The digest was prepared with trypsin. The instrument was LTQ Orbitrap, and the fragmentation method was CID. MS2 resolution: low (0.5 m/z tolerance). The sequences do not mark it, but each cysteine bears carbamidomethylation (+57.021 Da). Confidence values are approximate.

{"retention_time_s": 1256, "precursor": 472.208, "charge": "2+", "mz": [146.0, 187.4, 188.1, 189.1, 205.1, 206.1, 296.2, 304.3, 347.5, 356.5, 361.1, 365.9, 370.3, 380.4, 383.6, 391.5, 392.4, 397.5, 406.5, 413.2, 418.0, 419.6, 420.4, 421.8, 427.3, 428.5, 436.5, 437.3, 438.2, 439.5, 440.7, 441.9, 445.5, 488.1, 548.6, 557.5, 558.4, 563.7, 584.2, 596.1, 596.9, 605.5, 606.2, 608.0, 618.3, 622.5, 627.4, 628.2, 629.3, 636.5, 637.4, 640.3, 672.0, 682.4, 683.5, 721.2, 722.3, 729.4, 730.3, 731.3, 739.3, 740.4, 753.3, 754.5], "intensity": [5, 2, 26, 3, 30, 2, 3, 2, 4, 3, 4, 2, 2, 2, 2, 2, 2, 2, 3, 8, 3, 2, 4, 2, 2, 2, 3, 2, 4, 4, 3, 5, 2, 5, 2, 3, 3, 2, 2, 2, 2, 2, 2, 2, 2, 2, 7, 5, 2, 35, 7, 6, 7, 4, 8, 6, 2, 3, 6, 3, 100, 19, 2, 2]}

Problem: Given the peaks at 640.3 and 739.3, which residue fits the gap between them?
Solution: Taking the difference yields 99.0, in agreement with valine (V), residue mass 99.1.

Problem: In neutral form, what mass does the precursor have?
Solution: Applying (m/z − 1.00728) × 2 yields 942.401 Da.

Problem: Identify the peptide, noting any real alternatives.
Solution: AHSCPSVW
Confidence: 99%

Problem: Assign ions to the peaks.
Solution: 205.1: y(1), 304.3: y(2), 296.2: b(3), 640.3: b(6), 739.3: b(7), 188.1: y(1)-NH3, 438.2: b(4)-H2O, 721.2: b(7)-H2O, 722.3: b(7)-H2O 13C, 740.4: b(7) 13C

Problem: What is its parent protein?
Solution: Vitamin K-dependent protein S (PROS1, P07225), residues 663 to 670.

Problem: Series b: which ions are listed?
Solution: b3, b6 and b7.

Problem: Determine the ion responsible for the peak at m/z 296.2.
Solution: That's b(3) at m/z 296.2, in other words the first 3 residues (AHS), charge 1+.

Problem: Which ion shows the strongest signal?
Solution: The peak at m/z 739.3 is b(7): the first 7 residues (AHSCPSV), charge 1+.